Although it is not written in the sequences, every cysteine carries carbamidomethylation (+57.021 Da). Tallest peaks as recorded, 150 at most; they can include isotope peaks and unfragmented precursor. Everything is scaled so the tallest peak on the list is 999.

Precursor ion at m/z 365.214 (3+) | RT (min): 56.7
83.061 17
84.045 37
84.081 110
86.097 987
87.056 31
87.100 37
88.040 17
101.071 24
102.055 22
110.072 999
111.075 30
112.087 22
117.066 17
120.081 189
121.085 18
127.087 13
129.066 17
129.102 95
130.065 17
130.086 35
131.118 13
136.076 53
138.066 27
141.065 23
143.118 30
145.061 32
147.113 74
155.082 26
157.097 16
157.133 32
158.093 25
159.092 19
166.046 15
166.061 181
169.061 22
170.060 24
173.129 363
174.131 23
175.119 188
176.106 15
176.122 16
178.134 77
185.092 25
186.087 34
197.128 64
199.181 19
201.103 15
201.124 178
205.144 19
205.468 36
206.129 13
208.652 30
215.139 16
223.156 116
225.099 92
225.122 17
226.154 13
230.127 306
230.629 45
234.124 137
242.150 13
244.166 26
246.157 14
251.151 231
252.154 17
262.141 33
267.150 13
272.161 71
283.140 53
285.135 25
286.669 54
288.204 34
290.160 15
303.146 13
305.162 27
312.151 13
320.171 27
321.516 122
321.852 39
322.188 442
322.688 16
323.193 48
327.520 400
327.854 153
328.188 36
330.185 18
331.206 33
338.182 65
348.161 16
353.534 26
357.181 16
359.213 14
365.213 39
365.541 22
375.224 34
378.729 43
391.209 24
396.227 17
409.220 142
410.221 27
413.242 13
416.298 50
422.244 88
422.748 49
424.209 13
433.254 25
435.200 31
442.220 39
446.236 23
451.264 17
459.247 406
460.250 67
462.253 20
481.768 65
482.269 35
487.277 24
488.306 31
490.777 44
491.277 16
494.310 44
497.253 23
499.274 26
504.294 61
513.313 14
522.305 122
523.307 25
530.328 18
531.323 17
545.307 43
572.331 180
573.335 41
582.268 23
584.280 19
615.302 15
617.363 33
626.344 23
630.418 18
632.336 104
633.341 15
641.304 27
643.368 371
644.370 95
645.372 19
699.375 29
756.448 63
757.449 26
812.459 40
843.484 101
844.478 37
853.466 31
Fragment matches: y1 175.12, y2 322.19, y3 459.25, y3²⁺ 230.13, y4 572.33, y4²⁺ 286.67, y5 643.37, y6 756.45, y6²⁺ 378.73, y7 843.48, y7²⁺ 422.24, y8²⁺ 490.78, y8³⁺ 327.52, b2 251.15, b3 338.18, b4 451.26, b5 522.31, y1-NH3 158.09, y2-NH3 305.16, y3-NH3 442.22, y5-NH3 626.34, y7-H2O²⁺ 413.24, y8-H2O²⁺ 481.77, b3-H2O 320.17, b4-H2O 433.25, b5-H2O 504.29, a2 223.16, a5 494.31, precursor-H2O³⁺ 359.21, precursor³⁺ 365.21, SL-CO internal 173.13, SL internal 201.12, HS internal 225.10, SLA internal 272.16, HF internal 285.14, HSLA internal 409.22, imm L/I 86.10, imm H 110.07, imm R-NH3 112.09, imm F 120.08, imm L/I M+1 87.10, imm H M+1 111.08, imm F M+1 121.09, SL-CO internal M+1 174.13, y1 M+1 176.12, y3²⁺ M+1 230.63, b2 M+1 252.15, y2 M+1 323.19, y8³⁺ M+1 327.85, y8³⁺ M+2 328.19, HSLA internal M+1 410.22, y7²⁺ M+1 422.75, y3 M+1 460.25, y8-H2O²⁺ M+1 482.27, y8²⁺ M+1 491.28, b5 M+1 523.31, y4 M+1 573.34, y5 M+1 644.37, y5 M+2 645.37, y6 M+1 757.45
Ranked matches:
#1 LHSLALHFR (prob. 99%)
PTMs: none; Calculated mass: 1092.6192 Da; Share of listed intensity explained: 72%; Backbone bonds with an ion: 8 of 8; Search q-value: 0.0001; Protein: FERM domain-containing protein 4A (FRMD4A, Q9P2Q2); Protein positions: 698-706; Taxon: Homo sapiens; Order not fixed by the main ion series: none

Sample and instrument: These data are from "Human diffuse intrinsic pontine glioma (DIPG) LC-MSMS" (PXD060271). Source organism: Homo sapiens. Sample conditions: material: cells; extract: anti-Flag immunoprecipitation. Proteolysis was carried out with trypsin. Fragmentation by HCD; spectra measured on Q Exactive HF.